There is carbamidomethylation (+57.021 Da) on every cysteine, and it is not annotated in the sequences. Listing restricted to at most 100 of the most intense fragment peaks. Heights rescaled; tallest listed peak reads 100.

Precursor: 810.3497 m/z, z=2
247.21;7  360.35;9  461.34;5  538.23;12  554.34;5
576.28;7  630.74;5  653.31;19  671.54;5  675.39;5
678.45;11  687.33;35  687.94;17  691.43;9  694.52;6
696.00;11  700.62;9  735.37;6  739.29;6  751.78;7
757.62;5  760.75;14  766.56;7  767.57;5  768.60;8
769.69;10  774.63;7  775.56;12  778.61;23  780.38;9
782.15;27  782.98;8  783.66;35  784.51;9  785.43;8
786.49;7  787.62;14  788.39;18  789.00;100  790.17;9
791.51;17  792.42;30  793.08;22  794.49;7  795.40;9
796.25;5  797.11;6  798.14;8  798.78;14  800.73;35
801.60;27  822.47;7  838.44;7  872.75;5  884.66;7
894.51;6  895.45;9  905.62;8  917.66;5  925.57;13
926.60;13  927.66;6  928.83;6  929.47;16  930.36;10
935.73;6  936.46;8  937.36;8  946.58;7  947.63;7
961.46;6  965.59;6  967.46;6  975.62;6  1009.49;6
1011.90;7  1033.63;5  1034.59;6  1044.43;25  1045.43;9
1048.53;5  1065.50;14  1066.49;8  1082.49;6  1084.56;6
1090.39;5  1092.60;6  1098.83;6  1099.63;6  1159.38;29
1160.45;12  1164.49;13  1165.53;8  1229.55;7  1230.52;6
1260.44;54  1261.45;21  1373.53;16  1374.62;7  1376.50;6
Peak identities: 538.23 = y4, 653.31 = y5 +D, 782.15 = y6 +E, 929.47 = y7 +F, 1044.43 = y8 +D, 1159.38 = y9 +D, 1260.44 = y10 +T, 1373.53 = y11 +I, 687.33 = y11²⁺, 760.75 = y12²⁺ +F, 247.21 = b2 +VF, 360.35 = b3 +I, 461.34 = b4 +T, 576.28 = b5 +D, 691.43 = b6 +D, 838.44 = b7 +F, 967.46 = b8 +E, 1082.49 = b9 +D, 1229.55 = b10 +M[Oxidation], 1376.50 = b11 +M[Oxidation], 678.45 = y11-H2O²⁺, 782.98 = y6 iso1, 930.36 = y7 iso1, 1045.43 = y8 iso1, 1160.45 = y9 iso1, 1230.52 = b10 iso1, 1261.45 = y10 iso1, 1374.62 = y11 iso1
Putative peptide: VFITDDFEDM[Oxidation]M[Oxidation]PK (confident)
Modified residues: oxidation on M10 and oxidation on M11 | Theoretical neutral mass: 1618.6895 Da | Mass error: -2.9 ppm | Matched intensity: 34% | Cleavages seen: 11 of 12 | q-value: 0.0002

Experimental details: The sample was taken from Magallana gigas. Gill mitochondria isolated; total proteins separated by 1D PAGE and in-gel trypsin digested (LTQ Orbitrap Classic), or phosphoproteins enriched with Pro-Q Diamond, short 1D PAGE cleanup, in-gel digestion, StageTips; C18 nanoLC, data-dependent CID MS/MS on LTQ Orbitrap Velos. Experimental condition: material: gill mitochondria; extract: phosphoprotein-enriched mitochondrial proteins. Digestion: trypsin. Fragment m/z values are accurate only to about 0.5.